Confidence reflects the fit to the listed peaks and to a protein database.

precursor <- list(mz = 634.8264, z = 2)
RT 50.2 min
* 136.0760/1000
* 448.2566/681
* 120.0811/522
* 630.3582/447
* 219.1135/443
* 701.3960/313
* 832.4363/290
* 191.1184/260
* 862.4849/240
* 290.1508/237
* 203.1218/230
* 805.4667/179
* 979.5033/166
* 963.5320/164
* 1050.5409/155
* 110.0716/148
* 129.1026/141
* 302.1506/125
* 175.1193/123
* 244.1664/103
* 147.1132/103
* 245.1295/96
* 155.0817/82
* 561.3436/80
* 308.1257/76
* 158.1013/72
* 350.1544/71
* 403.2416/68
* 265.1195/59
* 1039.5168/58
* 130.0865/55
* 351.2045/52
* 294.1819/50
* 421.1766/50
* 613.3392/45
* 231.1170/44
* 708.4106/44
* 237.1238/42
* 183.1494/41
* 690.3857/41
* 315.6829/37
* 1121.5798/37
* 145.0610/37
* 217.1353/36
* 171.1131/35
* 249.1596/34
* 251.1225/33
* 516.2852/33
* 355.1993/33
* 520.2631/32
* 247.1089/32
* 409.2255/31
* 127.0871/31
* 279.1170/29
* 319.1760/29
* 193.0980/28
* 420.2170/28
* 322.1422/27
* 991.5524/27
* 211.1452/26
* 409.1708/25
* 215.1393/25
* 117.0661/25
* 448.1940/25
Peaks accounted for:
- internal SG-CO, 117.0661
- imm. F, 120.0811
- internal SG, 145.0610
- y1+, 175.1193
- internal PL-CO, 183.1494
- a2+, 191.1184
- internal PL, 211.1452
- internal LT, 215.1393
- b2+, 219.1135
- internal FM-CO, 251.1225
- internal FM, 279.1170
- b3+, 290.1508
- y6++, 315.6829
- y3+, 319.1760
- internal AFM, 350.1544
- y7++, 351.2045
- y4+, 420.2170
- y6+, 630.3582
- y7+, 701.3960
- y8+, 832.4363
- y9+, 979.5033
- y10+, 1050.5409
- y11+, 1121.5798
Possible sequences:
1) FAAFMAPLTSGR (confident, 99%)
Calculated monoisotopic mass: 1267.6383 Da
Matched intensity: 43%
Backbone bonds with an ion: 9 of 11
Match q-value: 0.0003
Residues the ladder does not order: P7-L8, S10-G11

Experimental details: Proteins were digested with trypsin. Fragmentation | HCD.